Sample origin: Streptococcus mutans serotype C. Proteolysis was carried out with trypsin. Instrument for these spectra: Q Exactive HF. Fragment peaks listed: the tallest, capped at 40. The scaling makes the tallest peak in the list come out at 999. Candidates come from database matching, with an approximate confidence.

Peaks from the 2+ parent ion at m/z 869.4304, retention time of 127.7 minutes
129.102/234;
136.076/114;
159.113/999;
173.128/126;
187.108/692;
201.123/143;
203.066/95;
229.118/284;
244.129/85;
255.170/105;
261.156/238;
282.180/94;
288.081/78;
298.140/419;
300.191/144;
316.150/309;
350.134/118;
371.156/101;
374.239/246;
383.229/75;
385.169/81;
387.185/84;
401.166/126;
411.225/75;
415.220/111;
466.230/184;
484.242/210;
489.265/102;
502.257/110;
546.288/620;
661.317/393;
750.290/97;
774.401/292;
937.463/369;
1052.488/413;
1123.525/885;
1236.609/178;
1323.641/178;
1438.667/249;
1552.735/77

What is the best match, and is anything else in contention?
1. SVIDSIADYLDGDLNK (prob. 99%)

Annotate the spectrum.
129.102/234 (y1-H2O);
136.076/114 (imm Y);
159.113/999 (a2);
173.128/126 (internal SI-CO);
187.108/692 (b2);
201.123/143 (internal SI);
203.066/95 (internal DS);
229.118/284 (internal ID);
244.129/85 (y2-NH3);
255.170/105 (n/a);
261.156/238 (y2);
282.180/94 (b3-H2O);
288.081/78 (internal DGD);
298.140/419 (internal IDS-H2O);
300.191/144 (b3);
316.150/309 (internal IDS);
350.134/118 (internal ADY);
371.156/101 (n/a);
374.239/246 (y3);
383.229/75 (n/a);
385.169/81 (n/a);
387.185/84 (internal DSIA);
401.166/126 (internal LDGD);
411.225/75 (n/a);
415.220/111 (b4);
466.230/184 (n/a);
484.242/210 (b5-H2O);
489.265/102 (y4);
502.257/110 (n/a);
546.288/620 (y5);
661.317/393 (y6);
750.290/97 (n/a);
774.401/292 (y7);
937.463/369 (y8);
1052.488/413 (y9);
1123.525/885 (y10);
1236.609/178 (y11);
1323.641/178 (y12);
1438.667/249 (y13);
1552.735/77 (n/a)

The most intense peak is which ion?
Assignment for m/z 159.113: a2, i.e. the first 2 residues (SV), charge 1+, minus CO.